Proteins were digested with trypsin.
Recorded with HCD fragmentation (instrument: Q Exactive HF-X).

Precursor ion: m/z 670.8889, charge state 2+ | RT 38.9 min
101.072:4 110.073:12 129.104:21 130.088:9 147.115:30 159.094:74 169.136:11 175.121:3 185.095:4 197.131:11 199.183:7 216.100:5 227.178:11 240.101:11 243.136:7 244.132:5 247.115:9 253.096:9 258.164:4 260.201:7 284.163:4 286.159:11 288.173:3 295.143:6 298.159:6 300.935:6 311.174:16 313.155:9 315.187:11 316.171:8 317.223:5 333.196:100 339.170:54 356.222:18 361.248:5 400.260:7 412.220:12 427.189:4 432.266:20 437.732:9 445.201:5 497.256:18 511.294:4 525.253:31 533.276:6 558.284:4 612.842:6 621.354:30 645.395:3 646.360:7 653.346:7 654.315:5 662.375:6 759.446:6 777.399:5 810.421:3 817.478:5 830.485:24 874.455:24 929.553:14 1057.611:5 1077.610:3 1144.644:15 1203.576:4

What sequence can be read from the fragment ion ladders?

The neutral mass calculated from the precursor m/z 670.8889 and charge 2+ is 1339.763 Da.

The y-ion series, read from the C-terminus, with a start of 19.018 (water plus a proton):
y1 147.115: +128.097 = K
y2 260.201: +113.086 = L/I
y3 361.248: +101.047 = T
y(n) 645.395: +284.147 = a gap that fits F + H, or Q + R (order open)
y(n) 759.446: +114.051 = N
y(n) 830.485: +71.039 = A
y(n) 929.553: +99.068 = V
y(n) 1057.611: +128.058 = Q
y(n) 1144.644: +87.033 = S
Between the last y ion and the whole peptide (MH+): 196.13 = a gap that fits P + V (order open)

Series: b; read from: N-terminus; start: a proton (1.007):
b2 197.131: +196.124 = a gap that fits P + V (order open)
b3 284.163: +87.032 = S
b4 412.220: +128.057 = Q
b5 511.294: +99.074 = V
b(n) 810.421: +299.127 = an unread stretch

Joining the ladders at b 810.421 and y 645.395: 114.04 = N
Joining the ladders at b 810.421 and y 361.248: 170.11 = a gap that fits A + V, or G + L/I (order open)

So far the sequence reads [196.124 Da]SQVANN[170.11 Da]TLK, with masses in place of the unread parts. I and L are not distinguished.

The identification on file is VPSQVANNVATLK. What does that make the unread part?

VP accounts for the 196.124 gap (calc. 196.121).
VA accounts for the 170.11 gap (calc. 170.106).
Its calculated mass is 1339.746 Da, and the precursor gives 1339.763.

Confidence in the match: 0.99
Fragment matches: 147.12 y1, 260.20 y2, 361.25 y3, 645.40 y6, 759.45 y7, 830.49 y8, 929.55 y9, 1057.61 y10, 1144.64 y11, 621.35 y12²⁺, 197.13 b2, 284.16 b3, 412.22 b4, 511.29 b5, 810.42 b8, 129.10 y1-H2O, 130.09 y1-NH3, 612.84 y12-NH3²⁺, 169.14 a2, 662.38 p-NH3²⁺, 295.14 int. PSQ-H2O, 313.16 int. PSQ, 101.07 imm Q